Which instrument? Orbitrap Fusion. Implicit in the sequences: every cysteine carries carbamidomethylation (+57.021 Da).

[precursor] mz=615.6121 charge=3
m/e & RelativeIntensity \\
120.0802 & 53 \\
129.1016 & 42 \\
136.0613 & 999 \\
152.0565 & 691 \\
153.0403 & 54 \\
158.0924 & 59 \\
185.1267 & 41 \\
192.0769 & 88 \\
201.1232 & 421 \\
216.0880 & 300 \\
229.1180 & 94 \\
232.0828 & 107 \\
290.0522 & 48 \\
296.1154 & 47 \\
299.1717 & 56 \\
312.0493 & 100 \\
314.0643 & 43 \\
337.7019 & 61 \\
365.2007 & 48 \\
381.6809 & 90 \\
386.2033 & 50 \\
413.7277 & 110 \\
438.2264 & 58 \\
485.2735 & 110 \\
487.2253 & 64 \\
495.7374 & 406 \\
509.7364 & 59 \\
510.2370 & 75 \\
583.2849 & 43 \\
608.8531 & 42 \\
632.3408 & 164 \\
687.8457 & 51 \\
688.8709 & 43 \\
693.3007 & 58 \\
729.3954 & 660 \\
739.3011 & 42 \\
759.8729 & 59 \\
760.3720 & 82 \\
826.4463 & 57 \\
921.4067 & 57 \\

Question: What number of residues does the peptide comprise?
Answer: It has 16 residues.

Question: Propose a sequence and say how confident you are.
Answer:
1) DLGSHDNLS(ph)PPFVNSR(+10), very high

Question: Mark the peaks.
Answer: 120.08 [immonium F], 185.13 [y1], 201.12 [a2], 229.12 [b2], 365.20 [y6++], 386.20 [y3], 413.73 [y7++], 485.27 [y4], 509.74 [b10-H3PO4++], 510.24 [b5], 632.34 [y5], 687.85 [y12-H3PO4++], 729.40 [y6], 739.30 [b7], 759.87 [y14-H3PO4++], 760.37 [y14-H3PO4++ M+1], 826.45 [y7], 921.41 [b9-H3PO4]

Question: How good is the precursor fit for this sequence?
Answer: Calculated m/z: 615.6116; error: +0.8 ppm.

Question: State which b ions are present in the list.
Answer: b2, b5 and b7.

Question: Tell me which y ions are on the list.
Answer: y1, y3, y4, y5, y6 and y7.